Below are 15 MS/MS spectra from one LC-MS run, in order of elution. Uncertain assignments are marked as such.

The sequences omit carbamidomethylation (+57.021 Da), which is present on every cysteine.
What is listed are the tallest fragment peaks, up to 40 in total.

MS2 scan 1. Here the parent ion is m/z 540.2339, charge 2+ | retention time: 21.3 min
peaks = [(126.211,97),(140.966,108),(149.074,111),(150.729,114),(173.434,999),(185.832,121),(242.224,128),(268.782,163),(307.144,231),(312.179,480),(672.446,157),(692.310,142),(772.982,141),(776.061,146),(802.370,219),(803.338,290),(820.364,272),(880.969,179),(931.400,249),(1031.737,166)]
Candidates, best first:
1) MQQEQQCK, probable
Modifications: only the fixed ones
Elemental formula: C41H70N14O16S2
Residues whose order the peaks leave open: M1-Q2, E4-Q6, C7-K8
Fragment ions: y_2 (307.144), y_5 (692.310), y_6-17 (803.338), y_6 (820.364), y_7-17 (931.400)

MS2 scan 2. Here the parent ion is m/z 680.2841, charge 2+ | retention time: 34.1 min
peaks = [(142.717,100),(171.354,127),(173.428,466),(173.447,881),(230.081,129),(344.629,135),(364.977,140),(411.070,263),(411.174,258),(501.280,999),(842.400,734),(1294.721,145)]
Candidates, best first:
1) GGDQCPEDPQTR, probable
Modifications: only the fixed ones
Elemental formula: C52H82N18O23S
Residues whose order the peaks leave open: G1-D3, Q4-C5, P6-D8, P9-R12
Fragment ions: b_3 (230.081), y_4 (501.280), y_7 (842.400)

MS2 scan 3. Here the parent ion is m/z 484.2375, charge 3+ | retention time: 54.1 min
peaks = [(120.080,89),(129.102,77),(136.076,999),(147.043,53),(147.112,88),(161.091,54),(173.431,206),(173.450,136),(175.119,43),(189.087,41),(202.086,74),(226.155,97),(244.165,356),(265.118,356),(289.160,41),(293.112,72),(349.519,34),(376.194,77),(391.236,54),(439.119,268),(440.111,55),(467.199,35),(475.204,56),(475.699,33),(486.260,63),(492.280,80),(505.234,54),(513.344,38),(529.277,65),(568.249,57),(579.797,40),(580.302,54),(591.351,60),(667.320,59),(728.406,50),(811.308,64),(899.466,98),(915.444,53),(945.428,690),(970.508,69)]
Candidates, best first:
1) YETSAGNHVTFPK, secure
Modifications: none
Elemental formula: C65H95N17O21
Residues whose order the peaks leave open: Y1-E2, G6-N7
Fragment ions: imm(F) (120.080), y_1-18 (129.102), imm(Y) (136.076), y_1 (147.112), int. TS-28 (161.091), int. TS (189.087), y_2-18 (226.155), y_2 (244.165), a_2 (265.118), b_2 (293.112), y_3 (391.236), y_4 (492.280), y_10^2 (529.277), y_11^2 (579.797), y_11^2+i (580.302), y_5 (591.351), y_6 (728.406), y_8 (899.466), y_9 (970.508)

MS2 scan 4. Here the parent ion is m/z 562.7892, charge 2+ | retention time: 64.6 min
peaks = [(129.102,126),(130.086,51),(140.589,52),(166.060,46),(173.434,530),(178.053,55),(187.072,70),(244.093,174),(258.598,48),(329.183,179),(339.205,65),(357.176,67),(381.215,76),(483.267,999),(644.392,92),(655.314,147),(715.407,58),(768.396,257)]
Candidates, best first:
1) GEGLIGDPGPGR, probable
Modifications: none
Elemental formula: C47H77N15O17
Residues whose order the peaks leave open: G1-E2, G6-D7, P8-R12
Fragment ions: b_2 (187.072), b_3 (244.093), a_4 (329.183), b_4 (357.176), y_5 (483.267), y_7 (655.314), y_8 (768.396)

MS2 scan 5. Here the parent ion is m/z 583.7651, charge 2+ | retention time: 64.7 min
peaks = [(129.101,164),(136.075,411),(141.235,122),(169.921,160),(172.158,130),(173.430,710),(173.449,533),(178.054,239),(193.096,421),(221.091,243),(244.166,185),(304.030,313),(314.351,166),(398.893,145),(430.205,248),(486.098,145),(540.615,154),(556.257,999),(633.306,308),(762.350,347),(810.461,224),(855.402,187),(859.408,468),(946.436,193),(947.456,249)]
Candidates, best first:
1) GYSPEDLEEK, probable
Modifications: none
Elemental formula: C50H75N11O21
Residues whose order the peaks leave open: G1-Y2, D6-K10
Fragment ions: y_1-18 (129.101), imm(Y) (136.075), a_2 (193.096), b_2 (221.091), y_7^2 (430.205), y_5 (633.306), y_6 (762.350), y_7 (859.408), y_8 (946.436)

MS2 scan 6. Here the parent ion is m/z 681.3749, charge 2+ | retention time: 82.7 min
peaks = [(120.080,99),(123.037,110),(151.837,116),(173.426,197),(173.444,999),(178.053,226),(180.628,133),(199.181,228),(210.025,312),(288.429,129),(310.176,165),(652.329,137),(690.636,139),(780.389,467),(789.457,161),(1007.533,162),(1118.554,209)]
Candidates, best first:
1) LIQNLGAQVDYK, probable
Modifications: none
Elemental formula: C61H100N16O19
Residues whose order the peaks leave open: L1-Q3, N4-L5, G6-A7, Q8-D10, Y11-K12
Fragment ions: a_2 (199.181), y_2 (310.176), y_5 (652.329), y_7 (780.389), y_9 (1007.533), y_10-17 (1118.554)

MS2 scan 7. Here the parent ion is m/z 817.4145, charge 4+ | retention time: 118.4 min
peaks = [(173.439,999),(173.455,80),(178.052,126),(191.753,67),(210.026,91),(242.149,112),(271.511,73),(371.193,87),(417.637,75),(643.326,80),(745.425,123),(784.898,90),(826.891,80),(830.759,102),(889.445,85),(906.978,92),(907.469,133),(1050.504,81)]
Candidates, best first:
1) IQELTQM(+15.99)LQESHSSLVSTNEHLLQELSR, uncertain
Fragment ions: b_2 (242.149), b_3 (371.193), y_6 (745.425), y_16^2 (906.978)

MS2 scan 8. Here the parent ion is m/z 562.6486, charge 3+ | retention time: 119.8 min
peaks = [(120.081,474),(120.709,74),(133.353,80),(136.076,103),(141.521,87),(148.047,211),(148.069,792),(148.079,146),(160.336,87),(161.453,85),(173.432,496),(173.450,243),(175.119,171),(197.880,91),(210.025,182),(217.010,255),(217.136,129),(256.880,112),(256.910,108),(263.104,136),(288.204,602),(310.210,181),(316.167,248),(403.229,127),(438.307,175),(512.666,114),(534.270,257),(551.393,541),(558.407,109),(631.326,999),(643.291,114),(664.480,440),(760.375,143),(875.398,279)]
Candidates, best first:
1) KPVIIIFDEPMDIR, secure
Modifications: none
Elemental formula: C78H128N18O21S
Residues whose order the peaks leave open: K1-I4
Fragment ions: imm(F) (120.081), y_1 (175.119), int. FD (263.104), y_2 (288.204), y_5^2 (316.167), y_3 (403.229), b_4 (438.307), y_4 (534.270), b_5 (551.393), y_5 (631.326), b_6 (664.480), y_6 (760.375), y_7 (875.398)

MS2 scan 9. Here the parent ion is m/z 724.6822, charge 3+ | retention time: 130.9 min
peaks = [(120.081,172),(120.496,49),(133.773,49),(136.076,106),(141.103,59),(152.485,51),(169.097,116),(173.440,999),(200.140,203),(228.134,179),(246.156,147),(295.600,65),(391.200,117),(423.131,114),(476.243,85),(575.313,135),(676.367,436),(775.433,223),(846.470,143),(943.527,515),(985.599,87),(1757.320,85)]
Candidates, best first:
1) NLYTSDLCFDPAVTVTEAR, secure
Modifications: only the fixed ones
Elemental formula: C94H146N24O33S
Residues whose order the peaks leave open: N1-L2, T4-D10, T16-E17, A18-R19
Fragment ions: imm(F) (120.081), imm(Y) (136.076), int. PA-28 (141.103), int. PA (169.097), a_2 (200.140), b_2 (228.134), y_2 (246.156), b_3 (391.200), y_4 (476.243), y_5 (575.313), y_6 (676.367), y_7 (775.433), y_8 (846.470), y_9 (943.527)

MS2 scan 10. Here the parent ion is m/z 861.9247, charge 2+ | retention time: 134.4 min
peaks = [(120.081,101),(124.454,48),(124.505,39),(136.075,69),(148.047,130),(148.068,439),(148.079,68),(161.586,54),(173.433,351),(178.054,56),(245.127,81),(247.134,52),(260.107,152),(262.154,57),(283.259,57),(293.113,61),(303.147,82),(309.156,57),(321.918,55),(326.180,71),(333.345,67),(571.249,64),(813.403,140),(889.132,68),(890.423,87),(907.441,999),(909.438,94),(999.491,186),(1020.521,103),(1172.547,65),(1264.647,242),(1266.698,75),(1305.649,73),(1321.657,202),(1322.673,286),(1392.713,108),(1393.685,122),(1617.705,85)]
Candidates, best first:
1) MAGAAGPFLPGSAFWSR, probable
Modifications: none
Elemental formula: C80H115N21O20S
Residues whose order the peaks leave open: M1-G3, P7-F8, P10-W15, S16-R17
Fragment ions: imm(F) (120.081), y_2-17 (245.127), b_3 (260.107), y_2 (262.154), y_8-17 (890.423), y_8 (907.441), y_9 (1020.521), y_11 (1264.647), y_12 (1321.657), y_13 (1392.713)

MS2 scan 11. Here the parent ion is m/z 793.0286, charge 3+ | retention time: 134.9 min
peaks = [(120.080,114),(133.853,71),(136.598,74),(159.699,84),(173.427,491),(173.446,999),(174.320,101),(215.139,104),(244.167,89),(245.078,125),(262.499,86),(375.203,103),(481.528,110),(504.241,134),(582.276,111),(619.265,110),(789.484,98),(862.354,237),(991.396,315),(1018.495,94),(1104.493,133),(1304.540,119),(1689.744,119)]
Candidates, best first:
1) ELDEIIMQTAEIENEDEAER, probable
Modifications: none
Elemental formula: C97H157N25O42S
Residues whose order the peaks leave open: E1-T9, A10-E11, N14-E15, A18-R20
Fragment ions: a_2 (215.139), y_3 (375.203), y_4 (504.241), b_5-18 (582.276), y_5 (619.265), y_7 (862.354), y_8 (991.396), y_9 (1104.493), y_11 (1304.540)

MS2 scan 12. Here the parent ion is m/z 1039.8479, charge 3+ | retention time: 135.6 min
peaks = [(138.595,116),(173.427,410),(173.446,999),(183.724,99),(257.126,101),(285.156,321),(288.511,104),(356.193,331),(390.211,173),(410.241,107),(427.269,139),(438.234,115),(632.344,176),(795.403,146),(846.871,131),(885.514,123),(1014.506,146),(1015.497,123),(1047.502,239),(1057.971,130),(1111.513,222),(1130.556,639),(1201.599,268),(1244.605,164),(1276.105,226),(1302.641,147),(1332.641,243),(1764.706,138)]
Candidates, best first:
1) VGQAVLDTLEGALSAGDM(+15.99)ATAPTHYLEAGSR, probable
Modifications: oxidation on M18
Elemental formula: C132H213N37O48S
Residues whose order the peaks leave open: V1-Q3, V5-A19, P22-H24, L26-E27, A28-R31
Fragment ions: int. GQA (257.126), b_3 (285.156), b_4 (356.193), y_4 (390.211), b_5-17 (438.234), y_6 (632.344), y_7 (795.403), y_9-18 (1015.497), y_10 (1130.556), y_11 (1201.599), y_12 (1302.641)

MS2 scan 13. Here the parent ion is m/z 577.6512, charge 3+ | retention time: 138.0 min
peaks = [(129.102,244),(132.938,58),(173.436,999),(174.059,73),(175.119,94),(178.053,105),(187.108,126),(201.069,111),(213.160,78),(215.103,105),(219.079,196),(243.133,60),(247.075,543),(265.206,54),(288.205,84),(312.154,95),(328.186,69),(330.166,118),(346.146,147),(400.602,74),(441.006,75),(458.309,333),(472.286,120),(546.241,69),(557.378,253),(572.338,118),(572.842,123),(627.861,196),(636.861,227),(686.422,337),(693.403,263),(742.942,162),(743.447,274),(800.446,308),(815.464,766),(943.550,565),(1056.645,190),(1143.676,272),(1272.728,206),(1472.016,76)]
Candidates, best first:
1) MDVLESLKEEVGLLR, secure
Modifications: none
Elemental formula: C75H131N19O25S
Residues whose order the peaks leave open: G12-L13
Fragment ions: y_1 (175.119), int. DV-28 (187.108), int. VL (213.160), int. DV (215.103), a_2 (219.079), int. LE (243.133), b_2 (247.075), y_2 (288.205), int. LES-18 (312.154), int. DVL (328.186), int. LES (330.166), b_3 (346.146), y_4 (458.309), y_8^2 (472.286), y_5 (557.378), y_10^2 (572.338), y_10^2+i (572.842), y_11-18^2 (627.861), y_11^2 (636.861), y_6 (686.422), y_12^2 (693.403), y_13^2 (742.942), y_13^2+i (743.447), y_14^2 (800.446), y_7 (815.464), y_8 (943.550), y_9 (1056.645), y_10 (1143.676), y_11 (1272.728)

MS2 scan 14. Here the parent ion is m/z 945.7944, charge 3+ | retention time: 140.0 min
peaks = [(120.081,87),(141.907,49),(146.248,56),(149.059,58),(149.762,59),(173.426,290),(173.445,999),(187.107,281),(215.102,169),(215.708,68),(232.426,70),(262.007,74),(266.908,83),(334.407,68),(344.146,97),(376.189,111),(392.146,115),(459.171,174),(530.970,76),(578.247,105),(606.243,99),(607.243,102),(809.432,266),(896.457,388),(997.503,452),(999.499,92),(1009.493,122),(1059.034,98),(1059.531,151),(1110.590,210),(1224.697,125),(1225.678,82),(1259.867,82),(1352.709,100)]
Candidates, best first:
1) DVEDFIVTSFDSQELLTSPSHELAR, probable
Modifications: none
Elemental formula: C124H191N31O45
Residues whose order the peaks leave open: D1-V2, T8-Q13, E14-L15, P19-R25
Fragment ions: imm(F) (120.081), a_2 (187.107), b_2 (215.102), b_3 (344.146), int. DFI (376.189), int. EDF (392.146), b_4 (459.171), a_5 (578.247), b_5 (606.243), y_7 (809.432), y_8 (896.457), y_9 (997.503), y_18^2 (1009.493), y_19^2 (1059.034), y_19^2+i (1059.531), y_10 (1110.590), y_12 (1352.709)

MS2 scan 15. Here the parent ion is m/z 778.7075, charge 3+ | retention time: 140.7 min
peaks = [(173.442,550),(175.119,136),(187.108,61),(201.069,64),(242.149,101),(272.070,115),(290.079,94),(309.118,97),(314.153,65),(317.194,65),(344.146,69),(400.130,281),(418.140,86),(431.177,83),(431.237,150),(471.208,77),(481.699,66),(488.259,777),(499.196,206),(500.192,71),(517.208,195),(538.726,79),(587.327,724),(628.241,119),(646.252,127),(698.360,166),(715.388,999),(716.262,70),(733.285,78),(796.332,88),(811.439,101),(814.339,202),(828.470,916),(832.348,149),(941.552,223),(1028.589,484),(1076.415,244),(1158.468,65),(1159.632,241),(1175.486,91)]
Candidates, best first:
1) ECQVESVEDVMSLLQVGNAAR, secure
Modifications: only the fixed ones
Elemental formula: C95H160N28O36S2
Residues whose order the peaks leave open: E1-C2, E8-D9
Fragment ions: y_1 (175.119), int. SV (187.108), int. LQ (242.149), b_2-18 (272.070), b_2 (290.079), y_3 (317.194), int. VED (344.146), b_3-18 (400.130), b_3 (418.140), int. SVED (431.177), y_4 (431.237), y_5 (488.259), b_4-18 (499.196), b_4 (517.208), y_6 (587.327), b_5-18 (628.241), b_5 (646.252), y_7-17 (698.360), y_7 (715.388), b_6-17 (716.262), b_6 (733.285), y_8-17 (811.439), b_7-18 (814.339), y_8 (828.470), b_7 (832.348), y_9 (941.552), y_10 (1028.589), b_9 (1076.415), b_10-17 (1158.468), y_11 (1159.632), b_10 (1175.486)

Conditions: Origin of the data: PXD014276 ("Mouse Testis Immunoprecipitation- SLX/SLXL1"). Sample organism: Mus musculus. Immunoprecipitation of SLX/SLXL1 from mouse testis lysate followed by mass spectrometry. Testes from wild type, Slx knockout, Slxl1 knockout and double knockout males were compared to identify interacting proteins. Testis lysate IP with SLX/SLXL1 antibody on protein A Dynabeads, on-bead trypsin digestion, C18 desalting, nano LC (C18 50 cm, 180 min gradient), Orbitrap Fusion, data-dependent CID. Sample details: material: testis lysate; treatment: SLX/SLXL1 antibody immunoprecipitation. The sample was digested using trypsin. Fragmentation was done with HCD.